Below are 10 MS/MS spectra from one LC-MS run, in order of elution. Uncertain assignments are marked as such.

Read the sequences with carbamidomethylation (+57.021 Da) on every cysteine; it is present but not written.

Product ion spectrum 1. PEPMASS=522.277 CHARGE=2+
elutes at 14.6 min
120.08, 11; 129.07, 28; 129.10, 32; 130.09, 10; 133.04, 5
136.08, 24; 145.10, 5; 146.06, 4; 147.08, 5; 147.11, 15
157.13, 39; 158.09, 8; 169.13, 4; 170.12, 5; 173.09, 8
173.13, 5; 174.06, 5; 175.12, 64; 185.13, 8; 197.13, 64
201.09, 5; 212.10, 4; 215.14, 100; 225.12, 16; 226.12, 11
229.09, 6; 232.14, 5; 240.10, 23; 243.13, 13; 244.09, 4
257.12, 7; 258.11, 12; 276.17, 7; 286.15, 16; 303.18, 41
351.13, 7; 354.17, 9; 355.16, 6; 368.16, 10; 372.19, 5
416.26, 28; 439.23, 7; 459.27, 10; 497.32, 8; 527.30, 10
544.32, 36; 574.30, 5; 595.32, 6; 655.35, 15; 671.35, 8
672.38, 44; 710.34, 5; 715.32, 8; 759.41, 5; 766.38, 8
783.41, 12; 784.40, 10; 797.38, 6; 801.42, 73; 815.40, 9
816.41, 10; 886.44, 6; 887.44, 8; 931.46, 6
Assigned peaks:
175.12 → y1 +R
303.18 → y2 +Q
416.26 → y3 +I
544.32 → y4 +Q
672.38 → y5 +Q
801.42 → y6 +E
243.13 → b2 +EI
158.09 → y1-NH3
286.15 → y2-NH3
527.30 → y4-NH3
655.35 → y5-NH3
783.41 → y6-H2O
784.40 → y6-NH3
225.12 → b2-H2O
354.17 → b3-H2O
215.14 → a2
240.10 → internal-EQ-H2O
257.12 → internal-QQ
258.11 → internal-EQ
First choice: EIEQQIQR [99%]
From protein: carnitine O-palmitoyltransferase (CPT1A, Q6B842)
Organism: Gallus gallus
Order taken from the database: E1-I2
Looks chimeric with: ALPQEHAGSPDVQGR (3+, m/z 521.26): b2 185.13, y2 232.14, y4 459.27, y5 574.30, y6 671.35, y8 815.40, y9 886.44

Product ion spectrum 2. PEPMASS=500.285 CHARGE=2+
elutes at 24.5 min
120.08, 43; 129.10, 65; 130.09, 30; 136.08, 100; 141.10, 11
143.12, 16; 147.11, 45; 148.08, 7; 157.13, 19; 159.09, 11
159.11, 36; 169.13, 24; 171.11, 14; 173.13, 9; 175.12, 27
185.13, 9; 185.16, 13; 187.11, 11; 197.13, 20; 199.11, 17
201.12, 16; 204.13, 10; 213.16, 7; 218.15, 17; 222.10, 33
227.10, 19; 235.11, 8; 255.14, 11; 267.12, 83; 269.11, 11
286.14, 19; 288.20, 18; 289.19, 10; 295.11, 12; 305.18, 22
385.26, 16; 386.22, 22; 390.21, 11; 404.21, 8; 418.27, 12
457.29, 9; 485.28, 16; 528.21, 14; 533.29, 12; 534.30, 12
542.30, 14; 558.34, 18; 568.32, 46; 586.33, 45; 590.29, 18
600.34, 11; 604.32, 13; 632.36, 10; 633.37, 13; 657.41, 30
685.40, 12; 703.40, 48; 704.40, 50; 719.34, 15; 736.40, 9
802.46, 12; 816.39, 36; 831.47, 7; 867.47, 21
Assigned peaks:
147.11 → y1 +K
204.13 → y2 +G
390.21 → y3 +W
831.47 → y7
129.10 → y1-H2O
130.09 → y1-NH3
187.11 → y2-NH3
485.28 → y4-H2O
141.10 → a2
159.09 → W immonium
First choice: APTQVIWGK [90%]
From protein: acylglycerol lipase (ABHD6, A0A8V1A7A0)
Organism: Gallus gallus
Order taken from the database: A1-P2, T3-I6

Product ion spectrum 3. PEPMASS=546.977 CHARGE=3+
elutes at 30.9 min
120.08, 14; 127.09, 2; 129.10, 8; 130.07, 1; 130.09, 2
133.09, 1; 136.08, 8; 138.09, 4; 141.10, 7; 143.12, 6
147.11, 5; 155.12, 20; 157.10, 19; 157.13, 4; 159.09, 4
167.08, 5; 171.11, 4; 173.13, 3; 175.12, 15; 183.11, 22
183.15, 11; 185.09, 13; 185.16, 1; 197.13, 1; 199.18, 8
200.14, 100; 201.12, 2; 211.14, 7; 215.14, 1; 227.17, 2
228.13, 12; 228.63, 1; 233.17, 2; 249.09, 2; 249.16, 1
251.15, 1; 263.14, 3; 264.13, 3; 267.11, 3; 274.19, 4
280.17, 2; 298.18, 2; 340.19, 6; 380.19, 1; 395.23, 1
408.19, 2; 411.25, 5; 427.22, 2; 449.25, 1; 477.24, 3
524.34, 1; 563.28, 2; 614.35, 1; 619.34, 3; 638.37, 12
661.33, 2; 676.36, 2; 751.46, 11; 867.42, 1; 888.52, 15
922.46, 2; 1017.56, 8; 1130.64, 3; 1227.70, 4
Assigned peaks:
175.12 → y1 +R
274.19 → y2 +V
411.25 → y3 +H
638.37 → y5 +NL
751.46 → y6 +I
888.52 → y7 +H
1017.56 → y8 +E
1130.64 → y9 +L
1227.70 → y10 +P
614.35 → y10^2
228.13 → b2 +NL
200.14 → a2
157.10 → internal-PS-CO
167.08 → internal-PS-H2O
183.15 → internal-LP-CO
185.09 → internal-PS
211.14 → internal-LP
251.15 → internal-HI
267.11 → internal-EH
280.17 → internal-LPS-H2O
298.18 → internal-LPS
340.19 → internal-PLE
380.19 → internal-LEH
395.23 → internal-LPSP
427.22 → internal-SPLE
477.24 → internal-PLEH
661.33 → internal-PSPLEH
First choice: NLPSPLEHINLHVR [99%]
From protein: Maltase-glucoamylase (MGAM, A0A8V0XE23)
Organism: Gallus gallus
Order taken from the database: N1-L2, P3-S4, N10-L11

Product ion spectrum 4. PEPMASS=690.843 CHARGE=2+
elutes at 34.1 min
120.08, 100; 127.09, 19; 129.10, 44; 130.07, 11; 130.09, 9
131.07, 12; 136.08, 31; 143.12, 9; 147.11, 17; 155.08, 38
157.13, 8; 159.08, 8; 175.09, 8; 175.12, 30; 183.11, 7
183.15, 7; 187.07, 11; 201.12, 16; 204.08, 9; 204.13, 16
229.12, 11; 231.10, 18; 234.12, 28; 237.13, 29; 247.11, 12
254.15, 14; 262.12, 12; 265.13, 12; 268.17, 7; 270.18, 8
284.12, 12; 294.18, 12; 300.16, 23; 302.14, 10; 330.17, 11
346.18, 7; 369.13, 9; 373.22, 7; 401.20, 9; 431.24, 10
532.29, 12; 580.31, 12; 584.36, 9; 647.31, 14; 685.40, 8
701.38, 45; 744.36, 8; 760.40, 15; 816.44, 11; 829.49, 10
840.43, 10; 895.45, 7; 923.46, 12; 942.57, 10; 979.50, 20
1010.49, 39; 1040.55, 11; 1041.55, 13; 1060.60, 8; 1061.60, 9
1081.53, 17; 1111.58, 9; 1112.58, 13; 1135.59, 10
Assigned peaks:
147.11 → y1 +K
294.18 → y2 +F
431.24 → y3 +H
532.29 → y4 +T
647.31 → y5 +D
760.40 → y6 +I
923.46 → y7 +Y
1010.49 → y8 +S
1081.53 → y9 +A
187.07 → b2 +AD
300.16 → b3 +L
129.10 → y1-H2O
130.09 → y1-NH3
159.08 → a2
330.17 → internal-IDT
120.08 → F immonium
136.08 → Y immonium
First choice: ADLASYIDTHFK [99%]
Order taken from the database: A1-D2

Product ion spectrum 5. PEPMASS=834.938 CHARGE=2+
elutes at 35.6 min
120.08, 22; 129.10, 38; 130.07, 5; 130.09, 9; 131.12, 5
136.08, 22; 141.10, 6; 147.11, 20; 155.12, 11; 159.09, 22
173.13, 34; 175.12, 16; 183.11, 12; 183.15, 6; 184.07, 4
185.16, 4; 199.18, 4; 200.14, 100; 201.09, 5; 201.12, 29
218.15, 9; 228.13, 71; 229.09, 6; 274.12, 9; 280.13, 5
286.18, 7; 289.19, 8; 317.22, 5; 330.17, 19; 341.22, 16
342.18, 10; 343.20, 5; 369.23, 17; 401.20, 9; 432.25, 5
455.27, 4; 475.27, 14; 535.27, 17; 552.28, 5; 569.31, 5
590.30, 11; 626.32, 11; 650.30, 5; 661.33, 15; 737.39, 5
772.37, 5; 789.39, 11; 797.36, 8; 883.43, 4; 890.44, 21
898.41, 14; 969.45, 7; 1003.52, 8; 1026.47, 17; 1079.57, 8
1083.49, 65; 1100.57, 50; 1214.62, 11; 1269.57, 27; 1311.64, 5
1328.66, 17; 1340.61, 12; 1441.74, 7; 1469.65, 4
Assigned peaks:
147.11 → y1 +K
218.15 → y2 +A
289.19 → y3 +A
475.27 → y4 +W
661.33 → y6 +AD
789.39 → y7 +Q
890.44 → y8 +T
1003.52 → y9 +L
1100.57 → y10 +P
1214.62 → y11 +N
1328.66 → y12 +N
1441.74 → y13 +I
228.13 → b2 +NI
341.22 → b3 +I
569.31 → b5 +NN
129.10 → y1-H2O
130.09 → y1-NH3
201.12 → y2-NH3
772.37 → y7-NH3
1311.64 → y12-NH3
552.28 → b5-NH3
200.14 → a2
229.09 → internal-NN
342.18 → internal-INN
343.20 → internal-LTQ
626.32 → internal-PLTQAD
159.09 → W immonium
First choice: NIINNPLTQADWAAK [99%]
From protein: Myosin-9 (MYH9, P14105)
Organism: Gallus gallus
Order taken from the database: N1-I2, A10-D11

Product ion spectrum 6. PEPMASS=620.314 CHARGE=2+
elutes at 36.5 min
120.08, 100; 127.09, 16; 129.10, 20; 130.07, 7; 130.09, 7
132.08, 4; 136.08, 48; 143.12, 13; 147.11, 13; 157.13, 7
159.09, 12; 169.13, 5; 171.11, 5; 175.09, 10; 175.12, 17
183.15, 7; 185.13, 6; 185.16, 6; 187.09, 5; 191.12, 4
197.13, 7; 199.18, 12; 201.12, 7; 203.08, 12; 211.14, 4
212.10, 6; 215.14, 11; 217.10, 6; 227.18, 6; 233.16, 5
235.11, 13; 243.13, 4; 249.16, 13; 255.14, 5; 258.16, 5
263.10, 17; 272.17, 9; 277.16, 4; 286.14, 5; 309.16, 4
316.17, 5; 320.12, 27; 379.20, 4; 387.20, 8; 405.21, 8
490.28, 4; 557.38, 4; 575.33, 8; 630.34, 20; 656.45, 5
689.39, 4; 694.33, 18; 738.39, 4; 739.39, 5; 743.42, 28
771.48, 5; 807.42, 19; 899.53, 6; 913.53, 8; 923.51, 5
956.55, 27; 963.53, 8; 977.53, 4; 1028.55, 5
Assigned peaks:
175.12 → y1 +R
272.17 → y2 +P
490.28 → y4 +AF
694.33 → y6 +GM[Oxidation]
807.42 → y7 +L
977.53 → y9 +GI
263.10 → b2 +FD
320.12 → b3 +G
255.14 → y2-NH3
630.34 → y6-CH4SO
743.42 → y7-CH4SO
913.53 → y9-CH4SO
1028.55 → y10-CH4SO
235.11 → a2
286.14 → internal-DGI
120.08 → F immonium
First choice: FDGILGM[Oxidation]AFPR [99%]
From protein: Cathepsin D (CTSD, Q05744)
Organism: Gallus gallus
Order taken from the database: F1-D2, G6-M7, A8-F9

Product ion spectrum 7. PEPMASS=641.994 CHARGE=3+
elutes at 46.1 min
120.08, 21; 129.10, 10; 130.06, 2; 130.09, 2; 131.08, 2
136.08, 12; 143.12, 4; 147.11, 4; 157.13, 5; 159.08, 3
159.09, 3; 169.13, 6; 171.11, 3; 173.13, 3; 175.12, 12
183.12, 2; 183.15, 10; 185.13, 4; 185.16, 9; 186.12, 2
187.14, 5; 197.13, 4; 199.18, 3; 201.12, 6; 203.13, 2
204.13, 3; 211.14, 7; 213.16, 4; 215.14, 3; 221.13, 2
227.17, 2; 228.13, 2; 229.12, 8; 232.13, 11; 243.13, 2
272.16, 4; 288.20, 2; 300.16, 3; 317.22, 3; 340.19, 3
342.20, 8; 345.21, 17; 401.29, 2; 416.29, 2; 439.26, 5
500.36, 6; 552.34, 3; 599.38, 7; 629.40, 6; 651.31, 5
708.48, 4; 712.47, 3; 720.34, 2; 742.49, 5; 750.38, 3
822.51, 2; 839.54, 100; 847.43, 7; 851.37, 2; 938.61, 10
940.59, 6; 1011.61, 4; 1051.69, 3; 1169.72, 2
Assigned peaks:
147.11 → y1 +K
651.31 → y6
750.38 → y7 +V
847.43 → y8 +P
185.13 → b2 +LA
720.34 → b6
129.10 → y1-H2O
130.09 → y1-NH3
157.13 → a2
120.08 → F immonium
First choice: LAMQEFMILPVGADNFK [90%]
Order taken from the database: L1-A2, M3-F6, M7-L9, G12-F16
Looks chimeric with: LDIVPLEVIIR (2+, m/z 640.40): y1 175.12, b2 229.12, y2 288.20, b3 342.20, y3 401.29, y4 500.36, y5 629.40, y6 742.49, y7 839.54, y8 938.61, y9 1051.69

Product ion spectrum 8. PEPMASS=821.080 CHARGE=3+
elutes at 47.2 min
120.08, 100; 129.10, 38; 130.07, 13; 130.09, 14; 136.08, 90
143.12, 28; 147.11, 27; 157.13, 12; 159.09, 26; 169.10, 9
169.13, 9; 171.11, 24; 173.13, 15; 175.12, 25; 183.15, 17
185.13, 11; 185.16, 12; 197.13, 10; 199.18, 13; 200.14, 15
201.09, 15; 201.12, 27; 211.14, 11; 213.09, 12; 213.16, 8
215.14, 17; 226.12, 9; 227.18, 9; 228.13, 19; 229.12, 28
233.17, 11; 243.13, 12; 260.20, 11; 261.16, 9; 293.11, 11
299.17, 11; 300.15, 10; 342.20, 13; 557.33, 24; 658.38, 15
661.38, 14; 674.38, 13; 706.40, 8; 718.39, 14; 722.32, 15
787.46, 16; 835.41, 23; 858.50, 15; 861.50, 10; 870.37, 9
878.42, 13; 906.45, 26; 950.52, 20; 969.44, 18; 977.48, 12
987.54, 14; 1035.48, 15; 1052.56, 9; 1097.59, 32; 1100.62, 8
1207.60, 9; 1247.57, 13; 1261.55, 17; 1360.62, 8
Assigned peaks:
147.11 → y1 +K
260.20 → y2 +I
718.39 → y6
878.42 → y7 +C
977.48 → y8 +V
1207.60 → y10 +MV
171.11 → b2 +GL
129.10 → y1-H2O
130.09 → y1-NH3
143.12 → a2
First choice: GLVCGLGAGVAEAVMVVCPMETIK [90%]
From protein: Citrate transport protein (SLC25A1, A0A8V0ZCP8)
Organism: Gallus gallus
Order taken from the database: G1-L2, V3-V14, M15-V16, P19-T22

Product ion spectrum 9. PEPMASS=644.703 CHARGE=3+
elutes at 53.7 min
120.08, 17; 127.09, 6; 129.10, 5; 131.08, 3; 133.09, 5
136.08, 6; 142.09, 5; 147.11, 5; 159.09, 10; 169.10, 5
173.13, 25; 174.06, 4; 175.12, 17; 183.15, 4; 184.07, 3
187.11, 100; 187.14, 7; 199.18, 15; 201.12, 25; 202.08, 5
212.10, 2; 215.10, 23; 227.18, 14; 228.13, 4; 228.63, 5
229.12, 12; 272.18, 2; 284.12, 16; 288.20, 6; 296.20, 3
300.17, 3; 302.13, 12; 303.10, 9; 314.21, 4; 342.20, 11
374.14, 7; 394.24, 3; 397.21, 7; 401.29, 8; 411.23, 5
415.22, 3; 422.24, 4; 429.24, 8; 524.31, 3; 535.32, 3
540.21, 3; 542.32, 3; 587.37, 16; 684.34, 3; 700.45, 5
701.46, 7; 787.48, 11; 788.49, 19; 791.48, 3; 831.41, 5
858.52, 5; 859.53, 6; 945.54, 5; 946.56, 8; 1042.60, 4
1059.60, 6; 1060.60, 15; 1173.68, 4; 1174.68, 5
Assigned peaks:
147.11 → y1 +K
684.34 → y5
831.41 → y6 +F
227.18 → b2 +LI
129.10 → y1-H2O
199.18 → a2
120.08 → F immonium
First choice: LIVPGGPLLQIFQDFFK [75%]; or anything else [25%]
Looks chimeric with: DVSLLDLLNSASIWLLR (3+, m/z 643.37): y1 175.12, b2 215.10, y2 288.20, b3 302.13, y3 401.29, b4 415.22, y4 587.37, y5 700.45, y6 787.48, y7 858.52, y9 1059.60

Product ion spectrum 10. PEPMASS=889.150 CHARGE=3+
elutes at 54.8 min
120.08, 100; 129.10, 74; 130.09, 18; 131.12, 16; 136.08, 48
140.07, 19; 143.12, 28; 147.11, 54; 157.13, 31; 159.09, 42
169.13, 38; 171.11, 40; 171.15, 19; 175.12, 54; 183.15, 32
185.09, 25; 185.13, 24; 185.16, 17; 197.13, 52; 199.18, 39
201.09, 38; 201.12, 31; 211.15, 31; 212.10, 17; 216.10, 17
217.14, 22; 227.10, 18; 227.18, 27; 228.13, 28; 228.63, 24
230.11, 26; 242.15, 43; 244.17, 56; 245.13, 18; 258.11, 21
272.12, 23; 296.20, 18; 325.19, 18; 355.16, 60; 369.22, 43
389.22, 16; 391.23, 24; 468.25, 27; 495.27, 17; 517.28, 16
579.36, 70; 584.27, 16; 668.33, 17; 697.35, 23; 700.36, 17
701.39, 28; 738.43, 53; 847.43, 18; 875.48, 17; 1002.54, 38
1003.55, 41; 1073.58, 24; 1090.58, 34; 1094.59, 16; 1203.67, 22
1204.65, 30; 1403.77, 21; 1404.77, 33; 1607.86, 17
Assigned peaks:
175.12 → y1 +R
517.28 → y4 +IND
701.39 → y6 +AL
1002.54 → y9 +GML
1073.58 → y10 +A
211.15 → b2 +LP
183.15 → a2
159.09 → W immonium
1003.55 → y9 M+1
First choice: LPLPWVSGTSASTPVVAGMLALINDR [60%]; or anything else [40%]

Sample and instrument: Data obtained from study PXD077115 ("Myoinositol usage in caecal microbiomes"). The sample was prepared from Gallus gallus. The study asks how gut bacteria of laying hens use myo-inositol, using anaerobic enrichment cultures from ileal and caecal digesta of three hens grown in minimal medium without myo-inositol, with unlabelled myo-inositol or with 13C-labelled myo-inositol. Cultures were sampled over a 36 h time course for metaproteomics with protein stable-isotope probing and 13C-NMR metabolomics. Experimental condition: material: enrichment culture cell pellet from caecal digesta; treatment: 13C-labelled myo-inositol, 1 mM; dose: 1 mM; time: 8 hour incubation; medium: anaerobic minimal medium, 39 °C. Protein digestion was performed with trypsin. Run on Q Exactive HF, fragmented with HCD.